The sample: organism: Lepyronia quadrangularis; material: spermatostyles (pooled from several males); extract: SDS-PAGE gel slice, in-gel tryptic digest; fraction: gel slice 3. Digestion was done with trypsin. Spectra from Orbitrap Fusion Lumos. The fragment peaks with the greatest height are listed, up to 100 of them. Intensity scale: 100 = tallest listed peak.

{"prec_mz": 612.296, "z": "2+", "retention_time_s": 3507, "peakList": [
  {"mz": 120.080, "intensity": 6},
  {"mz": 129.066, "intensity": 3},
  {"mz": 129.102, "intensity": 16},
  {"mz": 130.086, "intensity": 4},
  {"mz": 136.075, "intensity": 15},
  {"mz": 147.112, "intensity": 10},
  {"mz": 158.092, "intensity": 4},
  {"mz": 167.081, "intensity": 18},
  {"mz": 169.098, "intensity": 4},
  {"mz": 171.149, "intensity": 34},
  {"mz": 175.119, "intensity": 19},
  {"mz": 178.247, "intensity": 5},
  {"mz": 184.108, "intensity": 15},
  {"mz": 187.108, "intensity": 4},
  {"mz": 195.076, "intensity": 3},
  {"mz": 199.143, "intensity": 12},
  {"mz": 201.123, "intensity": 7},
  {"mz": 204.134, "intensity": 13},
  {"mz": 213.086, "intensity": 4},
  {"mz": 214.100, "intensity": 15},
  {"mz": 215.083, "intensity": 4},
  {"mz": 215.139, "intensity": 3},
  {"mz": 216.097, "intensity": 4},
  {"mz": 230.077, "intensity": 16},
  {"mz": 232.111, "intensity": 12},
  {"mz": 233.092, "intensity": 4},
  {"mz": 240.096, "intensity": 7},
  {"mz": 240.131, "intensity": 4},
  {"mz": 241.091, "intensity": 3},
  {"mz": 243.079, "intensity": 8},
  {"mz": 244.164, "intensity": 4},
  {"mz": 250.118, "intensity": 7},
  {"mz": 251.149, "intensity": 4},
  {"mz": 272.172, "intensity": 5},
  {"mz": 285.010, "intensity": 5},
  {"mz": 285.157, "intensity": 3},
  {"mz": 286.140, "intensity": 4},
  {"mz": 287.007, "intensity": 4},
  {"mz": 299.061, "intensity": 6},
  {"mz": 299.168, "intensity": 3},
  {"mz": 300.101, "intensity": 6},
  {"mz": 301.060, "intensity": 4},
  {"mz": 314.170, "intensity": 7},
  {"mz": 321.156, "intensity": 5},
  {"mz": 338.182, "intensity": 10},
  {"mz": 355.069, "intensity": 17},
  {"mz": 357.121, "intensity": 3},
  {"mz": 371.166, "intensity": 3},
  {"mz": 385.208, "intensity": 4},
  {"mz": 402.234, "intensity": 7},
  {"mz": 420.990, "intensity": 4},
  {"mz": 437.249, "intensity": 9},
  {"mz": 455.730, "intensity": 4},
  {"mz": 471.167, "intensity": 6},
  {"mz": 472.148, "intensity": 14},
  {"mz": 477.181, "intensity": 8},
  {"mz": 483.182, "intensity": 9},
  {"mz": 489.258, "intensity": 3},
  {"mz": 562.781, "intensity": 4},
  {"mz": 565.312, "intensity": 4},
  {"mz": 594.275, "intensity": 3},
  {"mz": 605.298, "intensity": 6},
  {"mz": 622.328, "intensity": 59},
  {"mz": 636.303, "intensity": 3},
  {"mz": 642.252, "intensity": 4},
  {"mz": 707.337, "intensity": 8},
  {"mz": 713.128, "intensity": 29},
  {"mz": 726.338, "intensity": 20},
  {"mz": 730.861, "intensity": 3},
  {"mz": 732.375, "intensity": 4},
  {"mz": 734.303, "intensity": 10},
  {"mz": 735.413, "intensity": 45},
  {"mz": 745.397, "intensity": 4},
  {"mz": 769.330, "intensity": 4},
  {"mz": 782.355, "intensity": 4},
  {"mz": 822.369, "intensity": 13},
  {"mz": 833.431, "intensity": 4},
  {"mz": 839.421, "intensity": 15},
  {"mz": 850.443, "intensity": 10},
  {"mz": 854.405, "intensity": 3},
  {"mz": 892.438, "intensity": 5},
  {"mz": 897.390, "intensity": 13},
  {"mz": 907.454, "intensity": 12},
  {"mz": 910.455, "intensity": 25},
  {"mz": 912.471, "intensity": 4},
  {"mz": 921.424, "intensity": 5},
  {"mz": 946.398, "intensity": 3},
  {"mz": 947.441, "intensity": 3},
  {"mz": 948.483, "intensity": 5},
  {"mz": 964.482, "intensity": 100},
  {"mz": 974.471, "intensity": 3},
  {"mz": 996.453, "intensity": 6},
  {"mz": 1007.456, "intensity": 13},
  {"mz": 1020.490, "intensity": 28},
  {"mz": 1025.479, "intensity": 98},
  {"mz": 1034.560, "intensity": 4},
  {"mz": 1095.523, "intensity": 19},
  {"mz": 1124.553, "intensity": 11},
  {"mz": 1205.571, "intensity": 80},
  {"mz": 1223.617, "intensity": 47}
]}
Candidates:
1) QMGGDLGQVYR (0.99)
Formula: C51H82N16O17S
Calculated monoisotopic mass: 1222.5765 Da
Bond coverage: 10 of 10
Neutral mass: 1222.577 Da
Stretches of unproven order: none
Peaks accounted for:
mz,ion
136.075,immonium Y
158.092,y1-NH3
175.119,y1
230.077,internal-GGD
232.111,a2
243.079,b2-NH3
285.157,internal-GQV
286.140,internal-GDL
299.168,internal-LGQ
300.101,b3-NH3
321.156,y2-NH3
338.182,y2
357.121,b4-NH3
437.249,y3
471.167,b5-H2O
472.148,b5-NH3
565.312,y4
605.298,y5-NH3
622.328,y5
642.252,b7-NH3
735.413,y6
769.330,b8-H2O
850.443,y7
907.454,y8
964.482,y9
1095.523,y10